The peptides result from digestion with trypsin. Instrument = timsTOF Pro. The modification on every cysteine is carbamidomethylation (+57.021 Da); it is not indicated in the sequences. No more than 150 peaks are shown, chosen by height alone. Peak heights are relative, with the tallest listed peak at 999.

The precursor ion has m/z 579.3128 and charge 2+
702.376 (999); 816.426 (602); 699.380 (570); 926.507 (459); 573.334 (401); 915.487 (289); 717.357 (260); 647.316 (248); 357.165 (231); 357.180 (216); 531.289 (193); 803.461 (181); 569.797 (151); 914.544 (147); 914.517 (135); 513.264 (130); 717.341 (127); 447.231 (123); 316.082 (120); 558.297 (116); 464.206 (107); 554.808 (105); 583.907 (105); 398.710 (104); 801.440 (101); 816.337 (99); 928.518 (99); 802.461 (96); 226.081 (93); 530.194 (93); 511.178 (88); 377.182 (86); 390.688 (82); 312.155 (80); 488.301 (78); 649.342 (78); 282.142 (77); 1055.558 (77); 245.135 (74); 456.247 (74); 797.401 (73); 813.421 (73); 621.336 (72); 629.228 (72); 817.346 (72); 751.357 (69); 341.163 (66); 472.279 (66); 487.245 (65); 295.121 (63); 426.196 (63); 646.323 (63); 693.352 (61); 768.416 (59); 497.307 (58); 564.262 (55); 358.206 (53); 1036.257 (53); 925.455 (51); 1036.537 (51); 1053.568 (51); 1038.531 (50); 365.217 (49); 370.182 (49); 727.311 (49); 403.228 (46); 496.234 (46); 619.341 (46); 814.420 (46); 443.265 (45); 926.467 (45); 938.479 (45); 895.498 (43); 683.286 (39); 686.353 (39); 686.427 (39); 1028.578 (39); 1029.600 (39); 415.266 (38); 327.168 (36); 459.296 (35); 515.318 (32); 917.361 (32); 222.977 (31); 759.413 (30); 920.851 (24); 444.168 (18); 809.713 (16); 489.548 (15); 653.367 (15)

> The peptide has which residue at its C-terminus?
That is arginine (R).

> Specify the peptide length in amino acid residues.
Length: 10 residues.

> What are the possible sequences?
NELVEAVEVR
How sure: fairly confident, 95%
Also possible: none

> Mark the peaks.
226.081: b2-H2O
357.180: b3
403.228: y3
456.247: b4
573.334: y5
702.376: y6
801.440: y7
914.544: y8

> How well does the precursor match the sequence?
Calculation gives m/z 579.3117, hence an error of +1.9 ppm.

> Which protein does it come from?
DNA primase (SAMN05444388_11544, A0A1M5UYX1), residues 40 to 49; number of other genes with the same peptide: 1.